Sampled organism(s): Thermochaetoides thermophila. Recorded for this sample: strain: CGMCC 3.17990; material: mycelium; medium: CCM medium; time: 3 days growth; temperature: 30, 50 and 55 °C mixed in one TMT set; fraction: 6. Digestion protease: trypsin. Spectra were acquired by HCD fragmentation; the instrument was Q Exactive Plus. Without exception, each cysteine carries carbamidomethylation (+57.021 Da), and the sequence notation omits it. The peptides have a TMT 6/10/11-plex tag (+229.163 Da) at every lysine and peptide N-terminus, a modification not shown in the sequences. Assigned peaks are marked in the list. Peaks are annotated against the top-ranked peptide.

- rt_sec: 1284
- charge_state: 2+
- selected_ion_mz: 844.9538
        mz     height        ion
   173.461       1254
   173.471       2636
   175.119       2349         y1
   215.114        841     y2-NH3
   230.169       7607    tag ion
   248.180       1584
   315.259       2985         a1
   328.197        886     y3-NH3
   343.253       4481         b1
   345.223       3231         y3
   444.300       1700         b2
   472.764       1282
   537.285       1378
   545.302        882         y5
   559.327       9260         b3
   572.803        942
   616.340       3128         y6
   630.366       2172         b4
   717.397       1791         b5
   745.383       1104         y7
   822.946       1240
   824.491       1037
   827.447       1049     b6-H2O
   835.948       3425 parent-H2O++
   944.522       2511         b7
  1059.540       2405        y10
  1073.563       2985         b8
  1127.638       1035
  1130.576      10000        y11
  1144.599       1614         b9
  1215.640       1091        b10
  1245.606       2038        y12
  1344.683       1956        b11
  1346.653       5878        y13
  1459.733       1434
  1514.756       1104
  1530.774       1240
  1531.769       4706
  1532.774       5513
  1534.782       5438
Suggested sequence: LTDASQVEAAELGR (99%)
Modifications: only the fixed ones
Theoretical neutral mass: 1687.8944 Da
Precursor error: -0.8 ppm
Explained intensity: 71%
Bonds covered: 11 of 13
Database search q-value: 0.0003
Source protein: HIT domain-containing protein (CTHT_0035910, G0S726)
Taxon: Chaetomium thermophilum
Order not fixed by the main ion series: Q6-V7, L12-G13